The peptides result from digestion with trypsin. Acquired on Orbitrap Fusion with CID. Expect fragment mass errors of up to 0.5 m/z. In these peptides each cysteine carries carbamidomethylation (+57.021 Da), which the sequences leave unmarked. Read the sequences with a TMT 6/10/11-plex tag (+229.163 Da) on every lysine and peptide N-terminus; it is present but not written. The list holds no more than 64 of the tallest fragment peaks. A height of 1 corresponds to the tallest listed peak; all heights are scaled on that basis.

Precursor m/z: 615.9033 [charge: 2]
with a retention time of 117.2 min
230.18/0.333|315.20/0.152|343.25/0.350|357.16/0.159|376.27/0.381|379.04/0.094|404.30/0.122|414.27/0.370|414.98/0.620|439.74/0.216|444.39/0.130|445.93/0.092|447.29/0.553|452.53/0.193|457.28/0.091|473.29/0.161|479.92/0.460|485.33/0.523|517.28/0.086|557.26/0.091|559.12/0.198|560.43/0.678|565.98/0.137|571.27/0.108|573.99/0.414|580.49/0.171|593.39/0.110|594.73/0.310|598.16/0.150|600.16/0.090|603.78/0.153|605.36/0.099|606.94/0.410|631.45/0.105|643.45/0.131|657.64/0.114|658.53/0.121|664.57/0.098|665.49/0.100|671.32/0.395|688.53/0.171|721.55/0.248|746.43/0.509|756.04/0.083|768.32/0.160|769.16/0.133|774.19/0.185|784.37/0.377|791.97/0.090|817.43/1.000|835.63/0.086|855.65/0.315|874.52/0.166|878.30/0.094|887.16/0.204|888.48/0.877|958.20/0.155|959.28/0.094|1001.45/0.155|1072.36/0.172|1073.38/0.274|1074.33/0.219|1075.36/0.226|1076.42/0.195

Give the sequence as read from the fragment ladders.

With a charge of 2+, the precursor at m/z 615.9033 amounts to 1229.792 Da as a neutral molecule.

y ions in order from the C-terminus, measured from water plus a proton (19.018):
y1 376.27: +357.25 = K(+229.16)
y2 447.29: +71.02 = A
y3 560.43: +113.14 = L/I
y4 746.43: +186.00 = W
y5 817.43: +71.00 = A
y6 888.48: +71.05 = A
Step from the last y ion to MH+: 342.32 = L/I with the terminal +229.16

b ladder (N-terminus first), start = proton (1.007):
b1 343.25: +342.24 = L/I with the terminal +229.16
b2 414.27: +71.02 = A
b3 485.33: +71.06 = A
b4 671.32: +185.99 = W
b5 784.37: +113.05 = L/I
b6 855.65: +71.28 = A
MH+ - H2O - last b ion: 357.14 = K(+229.16)

We match the spectrum to LAAWLAK, calculated mass 1229.790 Da. Note that the steps do not separate L from I.

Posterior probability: 0.99
Fragment matches: y1 +K 376.27; y2 +A 447.29; y3 +L 560.43; y4 +W 746.43; y5 +A 817.43; y6 +A 888.48; b1 +L 343.25; b2 +A 414.27; b3 +A 485.33; b4 +W 671.32; b5 +L 784.37; b6 +A 855.65; a1 315.20; a3 457.28; parent-H2O²⁺ 606.94